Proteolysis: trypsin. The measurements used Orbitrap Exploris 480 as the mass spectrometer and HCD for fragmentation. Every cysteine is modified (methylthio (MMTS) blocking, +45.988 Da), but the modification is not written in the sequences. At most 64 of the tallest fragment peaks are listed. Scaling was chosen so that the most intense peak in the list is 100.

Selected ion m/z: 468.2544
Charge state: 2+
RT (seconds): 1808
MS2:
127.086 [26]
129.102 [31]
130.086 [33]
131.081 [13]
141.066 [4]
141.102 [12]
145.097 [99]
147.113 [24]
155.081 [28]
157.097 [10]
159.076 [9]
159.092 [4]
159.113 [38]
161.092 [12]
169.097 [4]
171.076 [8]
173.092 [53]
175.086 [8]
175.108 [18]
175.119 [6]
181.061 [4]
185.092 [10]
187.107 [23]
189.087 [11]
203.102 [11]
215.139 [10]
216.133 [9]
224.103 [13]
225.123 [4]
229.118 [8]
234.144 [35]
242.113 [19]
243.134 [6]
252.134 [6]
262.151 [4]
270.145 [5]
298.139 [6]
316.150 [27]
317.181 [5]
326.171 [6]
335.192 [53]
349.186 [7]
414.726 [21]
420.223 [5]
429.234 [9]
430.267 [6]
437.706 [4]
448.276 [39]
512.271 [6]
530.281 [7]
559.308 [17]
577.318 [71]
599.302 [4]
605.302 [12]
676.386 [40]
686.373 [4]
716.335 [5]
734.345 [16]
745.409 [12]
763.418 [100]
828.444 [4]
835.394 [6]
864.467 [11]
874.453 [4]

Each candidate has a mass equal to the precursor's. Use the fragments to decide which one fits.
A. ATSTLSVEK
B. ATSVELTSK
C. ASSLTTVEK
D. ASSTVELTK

It's B: ATSVELTSK.

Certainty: near certain
Fragment matches: 147.113 (y(1)); 234.144 (y(2)); 335.192 (y(3)); 448.276 (y(4)); 577.318 (y(5)); 676.386 (y(6)); 763.418 (y(7)); 864.467 (y(8)); 173.092 (b(2)); 129.102 (y(1)-H2O); 130.086 (y(1)-NH3); 216.133 (y(2)-H2O); 317.181 (y(3)-H2O); 430.267 (y(4)-H2O); 559.308 (y(5)-H2O); 745.409 (y(7)-H2O); 155.081 (b(2)-H2O); 242.113 (b(3)-H2O); 145.097 (a(2)); 159.113 (internal SV-CO); 161.092 (internal TS-CO); 169.097 (internal SV-H2O); 171.076 (internal TS-H2O); 187.107 (internal SV); 189.087 (internal TS); 215.139 (internal LT); 225.123 (internal EL-H2O); 229.118 (internal VE); 243.134 (internal EL); 298.139 (internal SVE-H2O); 316.150 (internal SVE); 429.234 (internal SVEL)